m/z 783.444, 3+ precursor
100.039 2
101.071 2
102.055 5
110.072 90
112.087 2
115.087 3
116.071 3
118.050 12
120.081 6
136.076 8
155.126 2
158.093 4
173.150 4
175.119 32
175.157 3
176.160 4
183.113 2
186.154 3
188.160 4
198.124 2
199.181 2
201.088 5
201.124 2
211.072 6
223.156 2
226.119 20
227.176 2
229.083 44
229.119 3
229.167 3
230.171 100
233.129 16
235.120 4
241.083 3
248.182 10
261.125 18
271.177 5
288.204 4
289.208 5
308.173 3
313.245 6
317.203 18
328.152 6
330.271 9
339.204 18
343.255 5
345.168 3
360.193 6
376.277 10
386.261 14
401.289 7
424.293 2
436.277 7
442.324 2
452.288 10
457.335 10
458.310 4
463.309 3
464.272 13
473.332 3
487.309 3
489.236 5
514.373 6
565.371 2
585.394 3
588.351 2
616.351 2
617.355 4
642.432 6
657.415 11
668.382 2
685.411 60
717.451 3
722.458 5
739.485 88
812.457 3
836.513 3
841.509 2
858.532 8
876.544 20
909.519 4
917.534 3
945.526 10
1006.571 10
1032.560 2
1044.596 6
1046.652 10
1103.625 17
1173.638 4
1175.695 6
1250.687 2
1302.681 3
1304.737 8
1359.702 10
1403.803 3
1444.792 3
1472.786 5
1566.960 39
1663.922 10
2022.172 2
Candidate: (tmt)-QVK(succ)PYVEEGLHPQIIIR
Assignment confidence: 85%
PTMs: a TMT 6/10/11-plex tag on the N-terminus and succinylation on K3; Calculated mass: 2347.3103 Da; Explained intensity: 65%; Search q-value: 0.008; Order not fixed by the main ion series: Q1-K3, P4-Y5
Ions assigned: Q immonium 101.07, E immonium 102.06, H immonium 110.07, R-NH3 immonium 112.09, Y immonium 136.08, y1-NH3 158.09, y1 175.12, int. PQ-CO 198.12, int. II-CO 199.18, int. VE-CO 201.12, int. PQ 226.12, int. II 227.18, int. VE 229.12, tag ion 230.17, int. PY-CO 233.13, int. HP 235.12, int. PY 261.13, y2-NH3 271.18, y2 288.20, int. GLH 308.17, int. PQI 339.20, int. PYV 360.19, y3 401.29, int. PQII 452.29, int. K(succ)PY 489.24, y4 514.37, int. PQIII 565.37, y10(2+) 588.35, y5 642.43, a3 657.42, b3-NH3 668.38, b3 685.41, y6-NH3 722.46, y6 739.49, y7 876.54, a5 917.53, b5 945.53, b6 1044.60, y9 1046.65, b7 1173.64, y10 1175.70, b8 1302.68, y11 1304.74, b9 1359.70, y12 1403.80, a10 1444.79, b10 1472.79, y14 1663.92

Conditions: Sampled organism(s): Homo sapiens. Sample conditions: strain: iPSC line with NKX2-1 GFP and SFTPC tdTomato reporters; material: iPSC-derived alveolar epithelial type 2 cells; genotype: doxycycline-inducible KRAS G12D in AAVS1; extract: whole proteome; tmt mix: doxycycline vs vehicle. Cleaved with trypsin. Acquisition was done on Q Exactive HF-X. The peak lists were processed by MaxQuant, which moves fragments of known charge to their 1+ m/z.